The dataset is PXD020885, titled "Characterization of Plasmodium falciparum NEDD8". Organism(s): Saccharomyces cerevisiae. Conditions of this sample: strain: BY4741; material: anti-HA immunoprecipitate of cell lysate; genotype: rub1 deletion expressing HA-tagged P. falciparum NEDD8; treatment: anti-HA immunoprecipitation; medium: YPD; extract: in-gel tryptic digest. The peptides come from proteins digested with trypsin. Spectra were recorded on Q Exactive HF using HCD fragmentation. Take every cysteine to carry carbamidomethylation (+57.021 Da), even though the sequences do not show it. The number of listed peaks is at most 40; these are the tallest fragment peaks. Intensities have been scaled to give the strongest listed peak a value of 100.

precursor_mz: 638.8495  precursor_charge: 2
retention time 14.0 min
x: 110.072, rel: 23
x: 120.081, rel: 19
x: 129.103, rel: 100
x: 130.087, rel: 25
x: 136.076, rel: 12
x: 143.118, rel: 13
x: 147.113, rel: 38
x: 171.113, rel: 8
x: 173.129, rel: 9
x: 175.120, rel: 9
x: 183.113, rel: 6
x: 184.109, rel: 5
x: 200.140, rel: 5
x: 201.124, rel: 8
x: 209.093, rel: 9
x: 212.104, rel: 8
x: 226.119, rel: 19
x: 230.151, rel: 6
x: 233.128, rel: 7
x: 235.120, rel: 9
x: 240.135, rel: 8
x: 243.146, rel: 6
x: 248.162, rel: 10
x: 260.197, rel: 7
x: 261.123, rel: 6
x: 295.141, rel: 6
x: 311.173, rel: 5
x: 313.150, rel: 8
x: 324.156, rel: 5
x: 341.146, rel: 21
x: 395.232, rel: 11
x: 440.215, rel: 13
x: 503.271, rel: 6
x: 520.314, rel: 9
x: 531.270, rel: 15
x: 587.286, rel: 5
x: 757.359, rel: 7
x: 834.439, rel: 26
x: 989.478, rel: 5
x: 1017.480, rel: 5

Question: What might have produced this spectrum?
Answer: ISNKPNEVFTK
Reliability: 0.99

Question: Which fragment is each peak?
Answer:
147.113: y1
248.162: y2
395.232: y3
834.439: y7
201.124: b2
129.103: y1-H2O
130.087: y1-NH3
230.151: y2-H2O
183.113: b2-H2O
173.129: a2
341.146: int PNE
440.215: int PNEV
587.286: int PNEVF
120.081: F immonium

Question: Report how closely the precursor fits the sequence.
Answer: Expected m/z 638.8484; deviation +1.7 ppm.

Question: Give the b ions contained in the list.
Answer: b2.

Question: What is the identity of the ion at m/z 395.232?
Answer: Assignment for m/z 395.232: y3, i.e. the last 3 residues (FTK), charge 1+.

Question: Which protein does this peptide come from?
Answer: Altered inheritance of mitochondria protein 9, mitochondrial (AIM9, P40053), residues 36 to 46.